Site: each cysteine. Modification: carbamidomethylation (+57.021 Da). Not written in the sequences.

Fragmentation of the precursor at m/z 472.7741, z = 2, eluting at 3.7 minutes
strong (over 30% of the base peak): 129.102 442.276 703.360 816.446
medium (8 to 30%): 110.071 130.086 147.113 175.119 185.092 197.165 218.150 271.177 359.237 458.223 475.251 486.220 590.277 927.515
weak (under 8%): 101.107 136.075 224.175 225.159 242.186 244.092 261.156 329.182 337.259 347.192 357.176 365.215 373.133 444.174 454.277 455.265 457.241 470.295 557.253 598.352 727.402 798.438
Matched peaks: 101.107 a1; 129.102 y1-H2O; 130.086 y1-NH3; 147.113 y1; 218.150 y2; 224.175 b2-H2O; 225.159 b2-NH3; 242.186 b2; 244.092 int. DQ; 329.182 y3-H2O; 337.259 b3-H2O; 347.192 y3; 357.176 int. LDQ; 373.133 int. DQE; 444.174 int. DQEA; 457.241 y4-H2O; 458.223 y4-NH3; 470.295 b4; 475.251 y4; 486.220 int. LDQE; 590.277 y5; 598.352 b5; 703.360 y6; 727.402 b6; 798.438 b7; 816.446 y7
Putative peptide: KLLDQEAK
Confidence: very strong
PTMs: none; Formula: C41H73N11O14; Precursor error: -0.2 ppm; Order not shown by the fragments: none

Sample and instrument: Digested with trypsin. Instrument of acquisition: Orbitrap Fusion Lumos.